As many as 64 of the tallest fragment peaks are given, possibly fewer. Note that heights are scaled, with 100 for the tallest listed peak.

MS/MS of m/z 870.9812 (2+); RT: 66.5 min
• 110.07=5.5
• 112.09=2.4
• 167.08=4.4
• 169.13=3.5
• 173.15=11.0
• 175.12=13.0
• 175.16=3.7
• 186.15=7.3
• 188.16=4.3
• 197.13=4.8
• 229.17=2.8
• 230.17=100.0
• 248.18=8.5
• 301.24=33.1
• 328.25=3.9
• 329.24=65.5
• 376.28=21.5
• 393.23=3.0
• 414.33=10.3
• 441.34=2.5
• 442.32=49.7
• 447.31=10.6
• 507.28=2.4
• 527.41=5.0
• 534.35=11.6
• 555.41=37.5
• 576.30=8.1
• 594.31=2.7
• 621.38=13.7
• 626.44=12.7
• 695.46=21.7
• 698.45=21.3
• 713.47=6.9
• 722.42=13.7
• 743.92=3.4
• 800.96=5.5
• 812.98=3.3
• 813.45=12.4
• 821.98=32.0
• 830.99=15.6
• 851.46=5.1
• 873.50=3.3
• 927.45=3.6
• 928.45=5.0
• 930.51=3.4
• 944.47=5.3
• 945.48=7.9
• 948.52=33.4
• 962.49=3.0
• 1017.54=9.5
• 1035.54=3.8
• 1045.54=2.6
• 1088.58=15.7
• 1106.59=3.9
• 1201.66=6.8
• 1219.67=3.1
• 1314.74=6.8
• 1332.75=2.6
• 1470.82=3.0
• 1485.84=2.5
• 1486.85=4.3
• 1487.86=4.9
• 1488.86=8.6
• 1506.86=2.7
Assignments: whole tag at 230.17 | a1 at 301.24 | b1 at 329.24 | y1 at 376.28 | a2 at 414.33 | b2 at 442.32 | y2 at 447.31 | a3 at 527.41 | y3 at 534.35 | b3 at 555.41 | y4 at 621.38 | b4 at 626.44 | b5-H3PO4 at 695.46 | y5 at 722.42 | y6 at 851.46 | y7-H2O at 930.51 | y7 at 948.52 | y8-H3PO4 at 1017.54 | y9-H3PO4 at 1088.58 | y10-H3PO4 at 1201.66 | y11-H3PO4 at 1314.74
Best candidate: [+229.1629]-VILAS[+79.9663]PETSSAK[+229.1629]
Confidence in the match: 99%
Not ruled out: -
Mods: a TMT 6/10/11-plex tag on the N-terminus, phosphorylation on S5 and a TMT 6/10/11-plex tag on K12
Precursor mass error: +0.1 ppm
Bonds covered: 11 of 11
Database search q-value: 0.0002
From protein: Nuclear receptor subfamily 2 group C member 2 (NR2C2, P49116)
Position in protein: 64-75
Taxon: Homo sapiens
Neutral mass: 1739.948 Da

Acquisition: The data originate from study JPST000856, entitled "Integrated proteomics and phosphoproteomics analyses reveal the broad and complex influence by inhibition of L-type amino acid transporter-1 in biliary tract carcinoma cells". The sample was sourced from Homo sapiens. Conditions of this sample: strain: HuCCT1; material: biliary tract cancer cells; extract: IMAC phosphopeptide enrichment. Digested with trypsin. The mass spectrometer used for acquisition was Q Exactive.